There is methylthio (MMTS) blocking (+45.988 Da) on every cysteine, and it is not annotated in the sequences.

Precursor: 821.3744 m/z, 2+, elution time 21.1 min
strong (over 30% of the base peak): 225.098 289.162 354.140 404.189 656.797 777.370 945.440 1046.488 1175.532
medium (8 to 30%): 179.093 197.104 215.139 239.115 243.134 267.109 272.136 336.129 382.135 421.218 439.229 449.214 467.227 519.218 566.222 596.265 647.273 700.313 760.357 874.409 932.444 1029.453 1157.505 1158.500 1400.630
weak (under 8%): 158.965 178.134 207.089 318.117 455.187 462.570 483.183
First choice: IESHETANLQDDRN (confidence 0.99)
Modified residues: none | Molecular formula: C65H104N22O28 | Calculated monoisotopic mass: 1640.7390 Da | Explained intensity: 84% | From protein: PHD finger protein 3 (PHF3, Q92576) | Residues: 459-472 | Taxon: Homo sapiens | Termini: one end was not made by the enzyme | Order taken from the database: I1-E2, R13-N14
Interpreted peaks: int SH-28 197.104, int SH-18 207.089, a2 215.139, int SH 225.098, int HE-28 239.115, b2 243.134, int HE 267.109, y2-17 272.136, y2 289.162, int ESH-18 336.129, int ESH 354.140, y3 404.189, a4 439.229, b4-18 449.214, int SHET 455.187, b4 467.227, int ESHE 483.183, y4 519.218, b5 596.265, y5 647.273, y11^2+ 656.797, y12^2+ 700.313, y6 760.357, y7 874.409, y8 945.440, y9-17 1029.453, y9 1046.488, y10-18 1157.505, y10-17 1158.500, y10 1175.532

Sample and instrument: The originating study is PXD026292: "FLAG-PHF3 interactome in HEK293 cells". The sample was sourced from Homo sapiens. The sample: strain: HEK293T; material: cells (anti-FLAG immunoprecipitate); time: 48 h after transfection; extract: glycine eluate, trypsin digest. Cleaved with trypsin. Spectra were acquired by HCD fragmentation; the instrument was Q Exactive.